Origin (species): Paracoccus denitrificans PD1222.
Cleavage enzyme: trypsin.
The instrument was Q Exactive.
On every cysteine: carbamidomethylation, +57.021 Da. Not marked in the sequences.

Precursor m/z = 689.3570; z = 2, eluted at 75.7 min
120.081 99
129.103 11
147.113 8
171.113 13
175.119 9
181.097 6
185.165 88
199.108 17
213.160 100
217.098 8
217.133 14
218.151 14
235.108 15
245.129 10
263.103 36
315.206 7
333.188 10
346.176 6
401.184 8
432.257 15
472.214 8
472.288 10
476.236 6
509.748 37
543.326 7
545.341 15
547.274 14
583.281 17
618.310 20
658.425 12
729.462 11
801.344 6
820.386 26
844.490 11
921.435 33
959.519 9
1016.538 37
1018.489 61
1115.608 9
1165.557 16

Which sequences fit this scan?
1. FDVGDDALIVSAR | 0.99

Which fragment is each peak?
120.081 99 imm F
129.103 11 unknown
147.113 8 unknown
171.113 13 unknown
175.119 9 y1
181.097 6 unknown
185.165 88 unknown
199.108 17 unknown
213.160 100 unknown
217.098 8 unknown
217.133 14 unknown
218.151 14 unknown
235.108 15 a2
245.129 10 unknown
263.103 36 b2
315.206 7 unknown
333.188 10 y3
346.176 6 unknown
401.184 8 b4-18
432.257 15 y4
472.214 8 unknown
472.288 10 unknown
476.236 6 unknown
509.748 37 unknown
543.326 7 unknown
545.341 15 y5
547.274 14 unknown
583.281 17 unknown
618.310 20 unknown
658.425 12 y6
729.462 11 y7
801.344 6 unknown
820.386 26 unknown
844.490 11 y8
921.435 33 unknown
959.519 9 y9
1016.538 37 y10
1018.489 61 unknown
1115.608 9 y11
1165.557 16 unknown
Likely co-fragmented peptide: LVFPTMAAAEEAK, charge 2, m/z 689.36; its peaks: 147.11 -> y1 | 213.16 -> b2 | 218.15 -> y2 | 476.24 -> y4 | 547.27 -> y5 | 618.31 -> y6 | 820.39 -> y8 | 921.44 -> y9 | 1018.49 -> y10 | 1165.56 -> y11